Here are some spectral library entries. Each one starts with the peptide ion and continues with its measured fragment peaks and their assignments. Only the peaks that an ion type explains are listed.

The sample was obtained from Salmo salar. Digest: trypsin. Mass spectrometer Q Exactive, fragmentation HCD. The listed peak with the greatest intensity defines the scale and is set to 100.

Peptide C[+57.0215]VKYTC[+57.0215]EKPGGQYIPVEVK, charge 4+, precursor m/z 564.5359
212.102  5% = internal PGG
228.171  5% = y_2-H2O
232.111  47% = a_2
246.181  20% = y_2
260.106  17% = b_2
286.176  7% = y_5++
326.170  69% = internal PVE
340.161  19% = internal PGGQ
357.214  24% = y_3-H2O
375.226  14% = y_3
425.239  19% = internal PVEV
474.290  9% = y_4
503.221  7% = internal PGGQY
551.261  7% = b_4
571.345  100% = y_5
652.306  7% = b_5
696.311  6% = b_12-NH3++
704.815  9% = b_12++
786.350  6% = b_13++
941.386  17% = b_7
Posterior probability: 0.99

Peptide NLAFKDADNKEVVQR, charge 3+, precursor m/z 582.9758
175.119  48% = y_1
200.139  100% = a_2
228.134  43% = b_2
276.168  14% = internal FK
299.171  14% = b_3
303.177  18% = y_2
402.246  20% = y_3
501.316  70% = y_4
630.360  75% = y_5
651.346  24% = y_11++
760.399  39% = b_7
872.493  15% = y_7
1173.580  40% = y_10
Posterior probability: 0.99

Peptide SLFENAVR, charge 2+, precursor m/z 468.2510
72.082  29% = immonium V
84.045  2% = immonium E-H2O
86.098  51% = immonium L/I
87.056  11% = immonium N
102.056  1% = immonium E
112.088  2% = immonium R-NH3
120.081  80% = immonium F
143.118  19% = internal AV-CO
158.092  2% = y_1-NH3
171.113  6% = internal AV
173.128  100% = a_2
175.119  20% = y_1
201.123  22% = b_2
249.124  9% = internal FE-CO
257.161  2% = y_2-NH3
274.187  1% = y_2
277.118  4% = internal FE
345.223  2% = y_3
391.159  2% = internal FEN
442.239  1% = y_4-NH3
459.267  16% = y_4
588.311  15% = y_5
735.379  23% = y_6
Posterior probability: 0.99